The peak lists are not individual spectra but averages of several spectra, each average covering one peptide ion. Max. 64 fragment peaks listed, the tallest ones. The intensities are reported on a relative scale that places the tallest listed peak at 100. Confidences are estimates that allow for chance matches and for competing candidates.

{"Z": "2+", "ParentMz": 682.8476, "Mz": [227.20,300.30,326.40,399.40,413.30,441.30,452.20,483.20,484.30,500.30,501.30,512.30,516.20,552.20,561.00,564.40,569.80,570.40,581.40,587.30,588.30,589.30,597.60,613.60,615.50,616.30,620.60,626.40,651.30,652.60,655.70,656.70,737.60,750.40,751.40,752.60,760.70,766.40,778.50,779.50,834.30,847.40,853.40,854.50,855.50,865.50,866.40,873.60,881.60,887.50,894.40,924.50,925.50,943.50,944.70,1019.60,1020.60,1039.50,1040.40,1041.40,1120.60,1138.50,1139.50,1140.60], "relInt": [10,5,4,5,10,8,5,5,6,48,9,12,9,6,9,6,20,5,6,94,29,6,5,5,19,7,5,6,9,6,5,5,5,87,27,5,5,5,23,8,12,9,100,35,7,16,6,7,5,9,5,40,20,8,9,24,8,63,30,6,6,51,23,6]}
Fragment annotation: [(500.30, "y4"), (587.30, "y5 +S"), (750.40, "y6 +Y"), (853.40, "y7 +C"), (924.50, "y8 +A"), (1039.50, "y9 +D"), (1138.50, "y10 +V"), (569.80, "y10^2+"), (626.40, "y11^2+ +L"), (227.20, "b2 +LL"), (326.40, "b3 +V"), (441.30, "b4 +D"), (512.30, "b5 +A"), (778.50, "b7 +CY"), (865.50, "b8 +S"), (483.20, "y4-NH3"), (1120.60, "y10-H2O"), (561.00, "y10-H2O^2+"), (847.40, "b8-H2O"), (413.30, "a4"), (484.30, "a5"), (501.30, "y4 isotope"), (588.30, "y5 isotope"), (751.40, "y6 isotope"), (779.50, "b7 isotope"), (854.50, "y7 isotope"), (866.40, "b8 isotope"), (925.50, "y8 isotope"), (1040.40, "y9 isotope"), (1139.50, "y10 isotope")]
Proposed peptides:
- LLVDACYSPVER [high]
Formula: C60H97N15O19S | Share of listed intensity explained: 77% | Source protein: DNA-directed RNA polymerase subunit alpha (rpoA, P0A7Z4) | Stretches of unproven order: P9-R12

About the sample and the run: Sample origin: Escherichia coli. Fragmentation technique: CID. MS2 resolution: low (0.5 m/z tolerance).